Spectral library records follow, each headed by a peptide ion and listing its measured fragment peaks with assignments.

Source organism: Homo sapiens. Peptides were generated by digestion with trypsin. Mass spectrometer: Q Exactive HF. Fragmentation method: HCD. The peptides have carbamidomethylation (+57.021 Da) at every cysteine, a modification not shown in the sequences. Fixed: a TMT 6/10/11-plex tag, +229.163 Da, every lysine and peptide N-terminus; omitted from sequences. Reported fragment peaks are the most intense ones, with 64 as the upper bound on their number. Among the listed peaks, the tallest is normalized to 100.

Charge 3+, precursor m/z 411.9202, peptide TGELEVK
[110.072,4]
[119.049,4]
[120.081,12]
[136.076,11]
[147.044,4]
[155.045,3]
[173.150,4]
[175.119,5]
[175.156,2]
[176.160,3]
[183.113,11]
[188.160,3]
[201.123,3]
[208.214,8]
[208.220,2]
[215.139,3]
[227.103,2]
[230.170,52] = tag ion
[230.176,8]
[247.197,3]
[248.181,3]
[293.033,3]
[301.243,2]
[303.223,3] = a(1)
[305.009,3]
[316.218,5]
[321.028,2]
[329.238,4]
[331.217,9] = b(1)
[331.254,3]
[344.213,10]
[359.249,3] = y(1)-NH3
[360.244,3] = a(2)
[375.273,3]
[376.275,82] = y(1)
[384.296,20]
[386.259,2]
[388.239,23] = b(2)
[398.260,2]
[416.271,5]
[463.286,2]
[475.344,44] = y(2)
[487.308,3]
[489.287,45] = a(3)
[491.282,2]
[497.380,7]
[499.271,2] = b(3)-H2O
[505.318,11]
[516.279,3]
[517.282,100] = b(3)
[517.318,6]
[521.292,3]
[545.313,19]
[571.320,6]
[584.360,5]
[586.376,8] = y(3)-H2O
[588.355,3]
[602.371,10] = a(4)
[604.387,6] = y(3)
[612.355,2] = b(4)-H2O
[616.350,8]
[630.366,18] = b(4)
[731.413,6] = a(5)
[759.408,9] = b(5)
Est. probability: 0.99

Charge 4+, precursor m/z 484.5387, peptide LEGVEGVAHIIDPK
[110.072,40] = imm H
[120.081,5]
[136.076,2]
[142.086,2]
[150.066,2]
[157.097,2] = internal-GV
[166.061,1]
[173.150,1]
[181.108,6] = internal-AH-CO
[187.071,2] = internal-EG
[192.077,3]
[208.065,4]
[208.071,2]
[209.103,16] = internal-AH
[223.155,11] = internal-HI-CO
[229.167,2]
[230.170,33] = tag ion
[230.176,3]
[237.168,10] = y(2)²⁺
[240.134,2]
[249.135,2]
[251.150,6] = internal-HI
[268.129,1] = internal-EGV-H2O
[286.140,1] = internal-EGV
[308.171,3] = internal-VAH
[315.259,8] = a(1)
[319.210,2]
[322.187,7] = internal-AHI
[337.198,6]
[343.254,14] = b(1)
[346.223,2]
[365.193,8] = internal-GVAH
[376.276,26] = y(1)
[386.260,1]
[444.302,7] = a(2)
[448.230,8]
[449.214,1]
[450.283,3]
[466.241,4]
[472.297,32] = b(2)
[472.324,4]
[473.328,100] = y(2)
[476.225,13]
[478.277,4]
[479.261,3] = internal-HIID
[494.236,5]
[501.323,6] = a(3)
[511.307,3] = b(3)-H2O
[513.242,2]
[528.315,3]
[529.318,73] = b(3)
[550.299,2]
[561.314,3] = b(9)²⁺
[588.355,6] = y(3)
[589.309,4]
[600.392,14] = a(4)
[607.319,2]
[628.387,15] = b(4)
[701.439,7] = y(4)
[757.429,2] = b(5)
[814.451,5] = b(6)
[814.522,4] = y(5)
[913.519,4] = b(7)
[984.555,5] = b(8)
Est. probability: 0.99

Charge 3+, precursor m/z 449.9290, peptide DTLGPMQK
[110.072,3]
[143.118,3]
[153.102,15]
[155.081,5] = internal-GP
[173.150,3]
[186.153,2]
[188.160,2]
[201.106,8] = internal-PM-CO
[223.134,4]
[229.101,2] = internal-PM
[230.170,39] = tag ion
[230.177,6]
[243.666,4]
[247.197,3]
[248.181,19]
[248.187,2]
[273.212,6]
[320.166,7]
[321.176,2]
[331.218,3]
[331.254,3]
[345.197,24] = b(1)
[359.212,2]
[359.249,2] = y(1)-NH3
[375.272,2]
[376.276,65] = y(1)
[384.296,5]
[386.260,3]
[402.218,5]
[418.250,16] = a(2)
[428.234,4] = b(2)-H2O
[431.245,2]
[444.302,2]
[446.245,43] = b(2)
[458.285,3]
[459.240,12]
[475.344,14]
[477.323,2]
[486.324,4] = y(2)-H2O
[487.308,24] = y(2)-NH3
[504.334,38] = y(2)
[513.323,2]
[515.303,4]
[531.334,13] = a(3)
[541.319,4] = b(3)-H2O
[545.288,7]
[559.329,25] = b(3)
[572.325,3]
[572.361,3]
[573.283,17]
[588.355,4] = a(4)
[588.429,2]
[598.340,3] = b(4)-H2O
[599.299,3]
[600.338,4]
[615.347,4]
[616.351,100] = b(4)
[618.349,2] = y(3)-NH3
[635.375,18] = y(3)
[645.450,5]
[676.330,3]
[704.324,4]
[713.404,3] = b(5)
[761.345,9]
Est. probability: 0.99

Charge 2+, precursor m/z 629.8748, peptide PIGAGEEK
[110.072,4]
[136.076,13]
[173.150,8]
[175.119,4]
[175.156,3]
[176.160,6]
[186.153,8]
[188.160,8]
[229.167,4]
[230.170,100] = tag ion
[230.177,11]
[248.181,5]
[301.243,6]
[317.202,4]
[323.198,3]
[329.238,7]
[337.195,2]
[376.276,31] = y(1)
[384.297,3]
[394.235,3]
[400.276,12]
[401.279,19]
[412.312,11] = a(2)
[423.237,4]
[437.235,3]
[440.307,10] = b(2)
[447.313,3]
[448.242,3]
[466.754,6]
[472.353,4]
[480.751,4]
[482.309,5]
[489.360,9]
[497.329,9] = b(3)
[499.345,4]
[500.347,16]
[505.318,8] = y(2)
[519.280,4]
[540.371,3] = a(4)
[568.366,5] = b(4)
[600.392,4]
[601.395,7]
[617.419,3]
[625.388,4] = b(5)
[634.361,2] = y(3)
[656.356,5]
[691.382,10] = y(4)
[726.434,2] = a(6)
[727.394,3]
[754.430,6] = b(6)
[762.419,5] = y(5)
[776.381,4]
[819.441,16] = y(6)
[856.436,3]
[873.463,2]
[883.471,5] = b(7)
[901.484,3]
[932.532,4] = y(7)
[1029.579,9]
[1043.534,2]
[1086.606,3]
[1100.618,10]
[1101.618,11]
[1104.623,17]
Est. probability: 0.90

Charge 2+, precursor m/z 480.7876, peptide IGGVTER
[110.072,15]
[112.087,12] = imm R-NH3
[115.087,7]
[116.071,18]
[154.061,8]
[158.092,23] = y(1)-NH3
[172.072,4]
[173.150,6]
[175.119,100] = y(1)
[186.153,9]
[188.159,8]
[203.103,10] = internal-TE-CO
[208.376,10]
[213.087,5] = internal-TE-H2O
[214.119,4] = internal-GGV
[226.119,6]
[227.102,4]
[230.170,98] = tag ion
[230.176,6]
[231.097,18] = internal-TE
[252.098,4]
[269.124,14]
[287.135,8] = y(2)-NH3
[297.156,5]
[304.161,5] = y(2)
[315.166,5] = internal-GGVT
[315.259,24] = a(1)
[326.146,4]
[329.238,4]
[343.254,14] = b(1)
[345.197,3]
[370.172,6]
[374.251,5]
[376.275,6]
[388.182,12] = y(3)-NH3
[400.276,13] = b(2)
[405.209,4] = y(3)
[426.198,4]
[429.302,7] = a(3)
[430.286,5]
[457.297,64] = b(3)
[458.281,11]
[458.775,5]
[473.255,4]
[528.371,34] = a(4)
[532.366,5]
[556.366,43] = b(4)
[561.299,5] = y(5)
[601.294,5] = y(6)-NH3
[613.387,8]
[618.320,32] = y(6)
[629.418,8] = a(5)
[639.402,13] = b(5)-H2O
[657.413,21] = b(5)
[731.404,11]
[758.460,8] = a(6)
[785.413,8]
[786.456,8] = b(6)
[788.424,10]
[802.441,24]
[803.441,31]
[803.482,4]
[805.450,23]
[806.449,40]
Est. probability: 0.99